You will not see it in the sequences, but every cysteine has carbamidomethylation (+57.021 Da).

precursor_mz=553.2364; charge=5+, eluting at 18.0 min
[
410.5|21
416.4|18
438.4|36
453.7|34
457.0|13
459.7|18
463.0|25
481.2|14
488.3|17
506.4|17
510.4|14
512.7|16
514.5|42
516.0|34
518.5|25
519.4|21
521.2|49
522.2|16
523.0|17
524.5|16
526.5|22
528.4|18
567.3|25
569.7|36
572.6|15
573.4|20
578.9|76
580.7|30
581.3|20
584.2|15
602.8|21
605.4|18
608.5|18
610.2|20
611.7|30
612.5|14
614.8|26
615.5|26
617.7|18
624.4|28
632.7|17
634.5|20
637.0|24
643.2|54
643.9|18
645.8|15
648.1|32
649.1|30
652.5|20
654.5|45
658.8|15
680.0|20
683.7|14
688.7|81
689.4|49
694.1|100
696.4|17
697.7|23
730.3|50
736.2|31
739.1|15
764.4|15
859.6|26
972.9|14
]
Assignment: RGHRHQ(+0.98)EEESETEEDEEDTPGHK
Confidence in the match: 0.50
Next best: R(+0.98)GHRHQEEESETEEDEEDTPGHK (0.25); RGHR(+0.98)HQEEESETEEDEEDTPGHK (0.15)
Protein: Filaggrin-2 (FLG2, Q5D862) | Location: 104-126 | Taxon: Homo sapiens | Precursor neutral mass: 2761.146 Da
Identified fragments under the best match: 438.4 -> y4, 578.9 -> y10(2+), 580.7 -> b9(2+), 624.4 -> b10(2+), 643.2 -> y11(2+), 654.5 -> y6, 688.7 -> b11(2+), 694.1 -> y12(2+)

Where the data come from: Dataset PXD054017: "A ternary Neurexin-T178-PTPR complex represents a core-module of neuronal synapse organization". Species listed for the study: Mus musculus and Rattus norvegicus. Sample conditions: material: brain membrane fraction; treatment: affinity purification with anti-NRX3; method: Orbitrap Elite, CID top10. Digestion of the proteins employed trypsin. Fragments were measured at unit resolution, so match them within 0.5 m/z.